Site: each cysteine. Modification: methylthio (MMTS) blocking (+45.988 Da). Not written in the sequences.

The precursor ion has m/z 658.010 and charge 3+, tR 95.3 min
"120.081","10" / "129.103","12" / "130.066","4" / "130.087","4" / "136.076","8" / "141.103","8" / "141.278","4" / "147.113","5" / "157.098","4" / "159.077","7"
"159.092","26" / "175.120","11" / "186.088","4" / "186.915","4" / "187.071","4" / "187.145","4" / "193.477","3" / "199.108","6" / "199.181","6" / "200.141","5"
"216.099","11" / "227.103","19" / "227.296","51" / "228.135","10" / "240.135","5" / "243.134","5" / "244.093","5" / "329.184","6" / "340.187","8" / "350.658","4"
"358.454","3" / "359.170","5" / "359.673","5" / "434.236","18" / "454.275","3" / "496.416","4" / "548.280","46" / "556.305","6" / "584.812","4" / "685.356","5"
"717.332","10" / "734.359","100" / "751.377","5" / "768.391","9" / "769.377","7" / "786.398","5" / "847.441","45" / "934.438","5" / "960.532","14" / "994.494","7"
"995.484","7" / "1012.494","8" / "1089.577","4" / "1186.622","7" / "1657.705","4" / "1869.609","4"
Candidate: LNTNLETPEIIWNSATR (0.99)
Mods: none
Calculated mass: 1971.0062 Da
Share of listed intensity explained: 70%
Bonds covered: 12 of 16
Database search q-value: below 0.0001
Residues the ladder does not order: L1-N2, N4-L5, S14-T16
Peaks accounted for:
734.359: y(6)
548.280: y(5)
847.441: y(7)
159.092: immonium W
227.103: int PE
434.236: y(4)
960.532: y(8)
175.120: y(1)
216.099: int NT
717.332: y(6)-NH3
228.135: b(2)
768.391: b(7)-H2O
1012.494: b(9)
340.187: int PEI
995.484: b(9)-NH3
994.494: b(9)-H2O
769.377: b(7)-NH3
1186.622: y(10)
159.077: int SA
199.108: int TP
556.305: b(5)
329.184: b(3)
786.398: b(7)
200.141: a(2)
685.356: b(6)
243.134: int LE
359.170: y(6)-NH3 2+
1089.577: y(9)
584.812: y(10)-H2O 2+

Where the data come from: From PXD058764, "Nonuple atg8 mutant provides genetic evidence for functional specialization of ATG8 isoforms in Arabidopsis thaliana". Taxonomy: Arabidopsis thaliana. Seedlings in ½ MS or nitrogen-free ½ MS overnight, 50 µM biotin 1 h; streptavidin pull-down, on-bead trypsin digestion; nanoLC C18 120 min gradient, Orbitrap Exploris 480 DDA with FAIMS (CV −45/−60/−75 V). Sample conditions: strain: Col-0; material: seedlings, 7-day-old; extract: streptavidin pull-down of biotinylated proteins, on-bead trypsin digest. Proteins were cut into peptides with trypsin. Setup: Orbitrap Exploris 480, HCD.